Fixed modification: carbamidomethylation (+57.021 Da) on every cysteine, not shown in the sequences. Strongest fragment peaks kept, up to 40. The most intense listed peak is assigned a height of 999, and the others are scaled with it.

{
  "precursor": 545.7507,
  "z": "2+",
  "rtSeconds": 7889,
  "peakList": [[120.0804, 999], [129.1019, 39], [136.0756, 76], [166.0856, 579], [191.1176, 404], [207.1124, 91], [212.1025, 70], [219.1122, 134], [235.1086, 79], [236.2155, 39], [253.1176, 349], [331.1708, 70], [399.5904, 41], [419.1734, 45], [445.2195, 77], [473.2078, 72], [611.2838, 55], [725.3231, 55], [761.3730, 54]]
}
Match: AFFGGPGGFSF
Confidence in the match: 99%
Chemical formula: C55H67N11O13
Monoisotopic mass: 1089.4920 Da
Share of listed intensity explained: 82%
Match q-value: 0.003
Measured neutral mass: 1089.487 Da
Cleavage: one end was not made by the enzyme
Fragment ions:
120.0804,immonium F
166.0856,y1
191.1176,a2
212.1025,int(GGP)
219.1122,b2
235.1086,y2-H2O
253.1176,y2
611.2838,y6
725.3231,y8

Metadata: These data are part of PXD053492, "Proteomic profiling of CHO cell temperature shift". The analysed material came from Cricetulus griseus. Cells were lysed in RIPA buffer with sonication, then digested with trypsin by semi-automated SP3. Peptides were separated by nano C18 reversed-phase LC with a 150 min gradient and analysed by Orbitrap DDA (top 20 HCD) in positive mode. Conditions of this sample: strain: CHO-K1 (monoclonal antibody producing); material: cells; medium: SFM-II; treatment: temperature shift to 31 °C. Protease: trypsin. Precursors were fragmented using HCD; instrument: Orbitrap Eclipse.